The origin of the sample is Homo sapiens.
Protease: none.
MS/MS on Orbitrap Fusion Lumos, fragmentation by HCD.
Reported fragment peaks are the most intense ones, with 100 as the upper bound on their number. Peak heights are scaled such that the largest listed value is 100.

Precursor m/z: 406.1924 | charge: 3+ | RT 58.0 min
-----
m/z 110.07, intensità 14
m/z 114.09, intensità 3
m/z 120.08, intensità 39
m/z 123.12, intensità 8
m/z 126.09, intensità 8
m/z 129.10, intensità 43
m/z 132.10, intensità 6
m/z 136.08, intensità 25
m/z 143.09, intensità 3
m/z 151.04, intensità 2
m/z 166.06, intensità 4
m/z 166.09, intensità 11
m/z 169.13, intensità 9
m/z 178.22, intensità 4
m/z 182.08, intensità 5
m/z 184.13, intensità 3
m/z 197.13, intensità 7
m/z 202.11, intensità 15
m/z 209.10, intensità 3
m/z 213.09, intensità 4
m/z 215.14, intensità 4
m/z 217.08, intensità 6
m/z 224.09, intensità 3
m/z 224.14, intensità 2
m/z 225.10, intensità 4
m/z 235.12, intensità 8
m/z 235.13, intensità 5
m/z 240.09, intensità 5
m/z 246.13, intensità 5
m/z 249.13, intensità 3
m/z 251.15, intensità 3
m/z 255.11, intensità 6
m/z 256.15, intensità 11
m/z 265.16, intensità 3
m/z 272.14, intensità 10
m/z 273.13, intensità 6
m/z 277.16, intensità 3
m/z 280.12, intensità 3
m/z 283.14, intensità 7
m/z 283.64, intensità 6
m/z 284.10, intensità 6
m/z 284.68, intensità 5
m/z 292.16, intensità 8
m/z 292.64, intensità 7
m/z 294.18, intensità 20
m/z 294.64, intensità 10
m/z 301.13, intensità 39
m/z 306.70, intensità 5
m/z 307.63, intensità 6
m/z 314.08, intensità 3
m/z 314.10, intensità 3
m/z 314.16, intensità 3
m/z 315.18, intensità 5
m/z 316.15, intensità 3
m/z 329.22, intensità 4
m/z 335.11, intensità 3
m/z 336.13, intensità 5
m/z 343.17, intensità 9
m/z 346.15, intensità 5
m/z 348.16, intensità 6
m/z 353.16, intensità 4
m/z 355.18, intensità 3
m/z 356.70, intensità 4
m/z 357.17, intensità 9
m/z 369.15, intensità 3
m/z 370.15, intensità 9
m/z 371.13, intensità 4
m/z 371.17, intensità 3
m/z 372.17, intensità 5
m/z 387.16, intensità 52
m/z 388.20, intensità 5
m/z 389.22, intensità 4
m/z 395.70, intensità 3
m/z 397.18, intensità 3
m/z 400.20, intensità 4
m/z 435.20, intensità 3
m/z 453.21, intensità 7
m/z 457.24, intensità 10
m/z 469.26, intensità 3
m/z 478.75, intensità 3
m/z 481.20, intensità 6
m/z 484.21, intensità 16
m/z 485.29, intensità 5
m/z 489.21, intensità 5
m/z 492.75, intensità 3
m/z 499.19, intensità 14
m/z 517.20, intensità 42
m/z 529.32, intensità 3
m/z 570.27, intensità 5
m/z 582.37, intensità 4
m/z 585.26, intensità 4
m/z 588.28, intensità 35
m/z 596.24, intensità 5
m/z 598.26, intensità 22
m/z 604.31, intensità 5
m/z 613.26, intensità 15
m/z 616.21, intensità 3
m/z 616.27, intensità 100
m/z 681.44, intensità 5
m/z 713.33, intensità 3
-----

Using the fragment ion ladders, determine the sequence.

At charge 3+, a precursor m/z of 406.1924 gives a neutral mass of 1215.555 Da.

The y ladder begins at 19.018 (water plus a proton) and is read from the C-terminus:
y1 166.09: +147.07 = F
y2 294.18: +128.09 = K
y3 457.24: +163.06 = Y
y4 604.31: +147.07 = F
The gap from the last y ion to the whole peptide (MH+) is 612.25, which corresponds to a gap, not read here

b ions: N-terminus first, starting mass one proton (1.007):
b2 272.14: +271.13 = a gap consistent with D + R
b3 387.16: +115.02 = D
b4 484.21: +97.05 = P
b5 613.26: +129.05 = E

The steps fix (271.13 Da)DPEFYKF, where a mass stands for residues that they leave open.

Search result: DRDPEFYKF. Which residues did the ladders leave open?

271.13 = DR (calculated 271.128)
The peptide's calculated mass is 1215.556 Da.

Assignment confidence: 99%
Peaks accounted for: 120.08 immonium F | 136.08 immonium Y | 166.09 y1+ | 255.11 b2-NH3+ | 272.14 b2+ | 277.16 y2-NH3+ | 294.18 y2+ | 369.15 b3-H2O+ | 387.16 b3+ | 457.24 y3+ | 484.21 b4+ | 585.26 a5+ | 604.31 y4+ | 613.26 b5+